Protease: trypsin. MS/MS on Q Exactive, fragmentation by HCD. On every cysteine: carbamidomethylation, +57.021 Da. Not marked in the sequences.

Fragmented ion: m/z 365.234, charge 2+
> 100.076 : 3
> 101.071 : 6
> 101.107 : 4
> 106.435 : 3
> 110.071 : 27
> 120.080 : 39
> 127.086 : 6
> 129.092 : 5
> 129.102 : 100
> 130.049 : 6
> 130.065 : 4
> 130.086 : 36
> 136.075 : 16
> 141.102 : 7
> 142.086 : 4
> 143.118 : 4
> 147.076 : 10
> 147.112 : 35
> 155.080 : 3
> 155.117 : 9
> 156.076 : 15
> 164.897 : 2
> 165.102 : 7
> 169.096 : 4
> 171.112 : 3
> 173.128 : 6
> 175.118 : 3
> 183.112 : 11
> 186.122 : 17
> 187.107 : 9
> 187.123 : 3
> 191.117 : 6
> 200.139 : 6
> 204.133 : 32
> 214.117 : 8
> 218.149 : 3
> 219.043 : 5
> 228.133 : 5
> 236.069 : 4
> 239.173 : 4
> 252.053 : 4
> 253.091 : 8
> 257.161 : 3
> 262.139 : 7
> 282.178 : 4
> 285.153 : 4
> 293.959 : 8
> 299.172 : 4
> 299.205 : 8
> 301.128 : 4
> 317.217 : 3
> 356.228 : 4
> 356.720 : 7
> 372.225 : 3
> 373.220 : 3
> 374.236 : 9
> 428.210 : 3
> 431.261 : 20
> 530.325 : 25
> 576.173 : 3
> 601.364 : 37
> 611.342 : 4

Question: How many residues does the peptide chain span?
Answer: Length: 8 residues.

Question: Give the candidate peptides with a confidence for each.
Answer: KAVGGLGK [99%]

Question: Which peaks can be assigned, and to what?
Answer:
mz,ion
101.107,a1
129.102,y1-H2O
130.086,y1-NH3
147.112,y1
183.112,b2-NH3
186.122,y2-H2O
187.107,y2-NH3
200.139,b2
204.133,y2
214.117,internal-VGG
228.133,internal-AVG
282.178,b3-NH3
285.153,internal-AVGG
299.205,b3
317.217,y3
356.228,b4
356.720,p-NH3++
374.236,y4
431.261,y5
530.325,y6
601.364,y7

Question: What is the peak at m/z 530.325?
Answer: m/z 530.325 is y6: the last 6 residues (VGGLGK), charge 1+.

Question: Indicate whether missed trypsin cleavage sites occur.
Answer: 1 skipped, after K1.